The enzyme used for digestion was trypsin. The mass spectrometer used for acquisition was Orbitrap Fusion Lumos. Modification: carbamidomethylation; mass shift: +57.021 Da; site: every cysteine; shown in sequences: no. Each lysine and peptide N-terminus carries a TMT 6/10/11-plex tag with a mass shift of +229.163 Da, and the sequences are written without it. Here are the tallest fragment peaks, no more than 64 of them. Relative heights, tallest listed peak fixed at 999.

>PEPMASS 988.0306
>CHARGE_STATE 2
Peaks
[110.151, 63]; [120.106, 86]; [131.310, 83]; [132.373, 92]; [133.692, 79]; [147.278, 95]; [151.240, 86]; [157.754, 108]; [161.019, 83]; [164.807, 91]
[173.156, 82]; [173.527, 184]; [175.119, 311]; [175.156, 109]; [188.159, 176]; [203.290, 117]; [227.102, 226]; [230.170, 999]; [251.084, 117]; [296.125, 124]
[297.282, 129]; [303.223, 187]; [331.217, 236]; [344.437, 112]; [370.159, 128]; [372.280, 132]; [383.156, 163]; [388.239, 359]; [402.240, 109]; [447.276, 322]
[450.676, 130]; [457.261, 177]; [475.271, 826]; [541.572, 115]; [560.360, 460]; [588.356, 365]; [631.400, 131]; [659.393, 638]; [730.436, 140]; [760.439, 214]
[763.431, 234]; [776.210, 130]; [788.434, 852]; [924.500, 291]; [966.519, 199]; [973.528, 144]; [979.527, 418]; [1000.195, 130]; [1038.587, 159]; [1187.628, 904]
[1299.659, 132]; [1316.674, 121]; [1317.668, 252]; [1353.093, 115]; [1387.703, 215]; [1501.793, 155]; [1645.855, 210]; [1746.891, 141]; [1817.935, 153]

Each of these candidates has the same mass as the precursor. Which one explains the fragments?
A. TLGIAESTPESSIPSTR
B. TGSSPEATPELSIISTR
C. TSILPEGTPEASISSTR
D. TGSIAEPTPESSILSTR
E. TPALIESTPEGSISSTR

D, TGSIAEPTPESSILSTR. The number of matched b and y ions is 2 for A, 5 for B, 2 for C, 12 for D and 2 for E.

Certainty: 99%
Interpreted peaks:
* 175.119 = y1
* 227.102 = int. EP
* 230.170 = cleaved tag
* 303.223 = a1
* 331.217 = b1
* 388.239 = b2
* 447.276 = a3
* 457.261 = b3-H2O
* 475.271 = b3
* 560.360 = a4
* 588.356 = b4
* 631.400 = a5
* 659.393 = b5
* 760.439 = a6
* 763.431 = y7
* 788.434 = b6
* 1187.628 = y11
* 1299.659 = b11
* 1316.674 = y12
* 1387.703 = y13